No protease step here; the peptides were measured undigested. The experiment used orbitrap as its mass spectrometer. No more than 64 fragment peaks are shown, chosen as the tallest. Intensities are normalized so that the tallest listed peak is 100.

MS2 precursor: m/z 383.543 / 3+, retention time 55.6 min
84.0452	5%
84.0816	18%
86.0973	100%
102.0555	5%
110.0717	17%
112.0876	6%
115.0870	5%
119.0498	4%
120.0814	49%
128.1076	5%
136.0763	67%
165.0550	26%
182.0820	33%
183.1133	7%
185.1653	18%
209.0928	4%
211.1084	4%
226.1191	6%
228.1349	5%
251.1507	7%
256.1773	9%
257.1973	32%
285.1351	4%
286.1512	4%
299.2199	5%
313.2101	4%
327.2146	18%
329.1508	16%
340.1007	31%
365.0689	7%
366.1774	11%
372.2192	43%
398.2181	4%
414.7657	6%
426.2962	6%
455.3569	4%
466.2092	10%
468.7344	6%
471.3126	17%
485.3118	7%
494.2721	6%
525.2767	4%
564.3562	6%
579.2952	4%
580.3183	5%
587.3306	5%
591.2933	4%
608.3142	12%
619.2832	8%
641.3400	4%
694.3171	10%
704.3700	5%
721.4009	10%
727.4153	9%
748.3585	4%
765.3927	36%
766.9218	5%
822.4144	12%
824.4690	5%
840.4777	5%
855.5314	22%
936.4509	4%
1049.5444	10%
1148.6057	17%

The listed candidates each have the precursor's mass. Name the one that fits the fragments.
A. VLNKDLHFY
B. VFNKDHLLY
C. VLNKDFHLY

A, i.e. VLNKDLHFY. b and y ion matches: 10 for A, 3 for B and 8 for C.

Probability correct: 0.99
Peak labels:
86.10 imm. L/I
136.08 imm. Y
120.08 imm. F
182.08 y1
84.08 imm. K-NH3
185.17 a2
110.07 imm. H
1148.61 p
329.15 y2
822.41 y6
366.18 internal DLH
694.32 y5
1049.54 y8
466.21 y3
251.15 internal LH
494.27 internal KDLH
468.73 y7(2+)
228.13 internal LN
936.45 y7
525.28 y8(2+)
398.22 internal LHF
579.30 y4
285.14 internal HF
Probable second peptide in the scan: RVAPYRILY (3+, m/z 384.23): b2 256.18, b3 327.21, y4 564.36, b5 587.33, y5 727.42, y6 824.47